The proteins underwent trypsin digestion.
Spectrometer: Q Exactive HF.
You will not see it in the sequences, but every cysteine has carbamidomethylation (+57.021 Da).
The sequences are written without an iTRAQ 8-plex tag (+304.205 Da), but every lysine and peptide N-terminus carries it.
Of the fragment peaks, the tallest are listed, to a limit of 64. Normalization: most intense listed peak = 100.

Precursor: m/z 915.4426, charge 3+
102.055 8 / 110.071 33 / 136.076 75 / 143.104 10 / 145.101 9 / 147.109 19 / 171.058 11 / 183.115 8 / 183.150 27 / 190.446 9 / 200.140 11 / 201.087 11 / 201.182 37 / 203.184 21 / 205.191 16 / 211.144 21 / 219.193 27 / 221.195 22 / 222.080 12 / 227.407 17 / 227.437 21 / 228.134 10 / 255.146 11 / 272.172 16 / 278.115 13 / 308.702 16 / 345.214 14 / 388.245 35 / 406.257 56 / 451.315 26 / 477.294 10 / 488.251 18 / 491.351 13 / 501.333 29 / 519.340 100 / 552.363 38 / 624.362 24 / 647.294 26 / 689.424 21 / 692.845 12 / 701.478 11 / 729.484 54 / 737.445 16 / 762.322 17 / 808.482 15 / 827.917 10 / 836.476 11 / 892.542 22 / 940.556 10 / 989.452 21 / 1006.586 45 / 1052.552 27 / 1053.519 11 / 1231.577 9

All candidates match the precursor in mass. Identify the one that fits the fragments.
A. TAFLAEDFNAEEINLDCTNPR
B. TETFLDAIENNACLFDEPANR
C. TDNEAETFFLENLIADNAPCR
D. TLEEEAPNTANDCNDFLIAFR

A - TAFLAEDFNAEEINLDCTNPR.

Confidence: very strong
Identified fragments:
272.172	y2
647.294	y5
762.322	y6
989.452	y8
1231.577	y10
406.257	b1
477.294	b2
624.362	b3
737.445	b4
808.482	b5
1052.552	b7
255.146	y2-NH3
102.055	immonium E